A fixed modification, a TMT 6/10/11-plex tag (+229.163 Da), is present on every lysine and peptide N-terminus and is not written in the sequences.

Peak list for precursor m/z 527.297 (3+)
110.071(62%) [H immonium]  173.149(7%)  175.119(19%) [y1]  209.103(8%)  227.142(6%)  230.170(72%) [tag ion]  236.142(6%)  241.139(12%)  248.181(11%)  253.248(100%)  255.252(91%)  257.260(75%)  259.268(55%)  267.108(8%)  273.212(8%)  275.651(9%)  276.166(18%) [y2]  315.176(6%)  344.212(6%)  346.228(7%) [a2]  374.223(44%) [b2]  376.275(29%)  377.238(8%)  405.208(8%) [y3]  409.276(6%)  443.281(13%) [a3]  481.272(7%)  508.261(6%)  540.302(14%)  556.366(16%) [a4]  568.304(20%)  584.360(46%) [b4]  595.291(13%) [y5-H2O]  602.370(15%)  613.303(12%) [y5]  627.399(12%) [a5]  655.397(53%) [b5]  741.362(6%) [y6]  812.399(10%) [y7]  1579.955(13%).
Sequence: GSPLALAQAHETR 0.99
Monoisotopic mass: 1578.8681 Da | Matched intensity: 44% | Backbone bonds with an ion: 9 of 12 | Protein match: Porphobilinogen deaminase, chloroplastic (HEMC, Q43082) | Organism: Pisum sativum | Neutral mass: 1578.869 Da | Residues the ladder does not order: G1-S2, P3-L4, A9-H10

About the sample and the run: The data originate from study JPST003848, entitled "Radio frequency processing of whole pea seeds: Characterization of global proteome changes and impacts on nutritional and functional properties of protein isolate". The sample derives from Lathyrus oleraceus subsp. oleraceus. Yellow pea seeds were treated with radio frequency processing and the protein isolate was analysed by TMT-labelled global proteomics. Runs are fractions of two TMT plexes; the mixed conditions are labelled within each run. Sample details: material: seed protein isolate. Enzyme: trypsin. MS used: Q Exactive.